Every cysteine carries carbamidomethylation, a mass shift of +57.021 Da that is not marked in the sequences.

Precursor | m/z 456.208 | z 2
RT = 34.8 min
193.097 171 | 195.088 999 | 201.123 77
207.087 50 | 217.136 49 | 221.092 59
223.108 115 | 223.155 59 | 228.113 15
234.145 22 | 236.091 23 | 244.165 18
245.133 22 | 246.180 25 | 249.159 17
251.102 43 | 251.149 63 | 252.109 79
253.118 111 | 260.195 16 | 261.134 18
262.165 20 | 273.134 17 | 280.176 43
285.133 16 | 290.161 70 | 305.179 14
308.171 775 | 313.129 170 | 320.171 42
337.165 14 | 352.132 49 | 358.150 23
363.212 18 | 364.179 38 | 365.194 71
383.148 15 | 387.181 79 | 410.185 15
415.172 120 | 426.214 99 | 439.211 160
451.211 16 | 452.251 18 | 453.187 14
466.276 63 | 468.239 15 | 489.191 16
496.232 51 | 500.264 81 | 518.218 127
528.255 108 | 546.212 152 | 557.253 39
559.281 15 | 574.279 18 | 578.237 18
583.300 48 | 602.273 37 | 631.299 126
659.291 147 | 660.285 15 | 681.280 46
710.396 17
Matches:
* GHIMYGYA: 0.98
Chemical formula: C42H58N10O11S
Backbone bonds with an ion: 5 of 7
Measured neutral mass: 910.401 Da
Interpreted peaks: 195.088 -> b2, 308.171 -> b3, 193.097 -> internal YG-CO, 439.211 -> b4, 659.291 -> b6, 631.299 -> a6, 253.118 -> y2, 290.161 -> b3-H2O, 251.149 -> internal HI, 221.092 -> internal YG, 223.155 -> internal HI-CO, 217.136 -> internal IM-CO, 352.132 -> internal MYG, 280.176 -> a3, 602.273 -> b5, 245.133 -> internal IM, 574.279 -> a5

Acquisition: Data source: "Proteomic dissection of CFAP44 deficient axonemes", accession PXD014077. The sample was obtained from Leishmania mexicana MHOM/GT/2001/U1103. Sample conditions: strain: MHOM/GT/2001/U1103 Cas9 T7; material: flagellar skeletons (axonemes) of promastigotes; genotype: parental (Cas9 T7); extract: detergent- and salt-insoluble flagellar skeleton fraction. Protein cleavage by trypsin. Instrument: Q Exactive, HCD.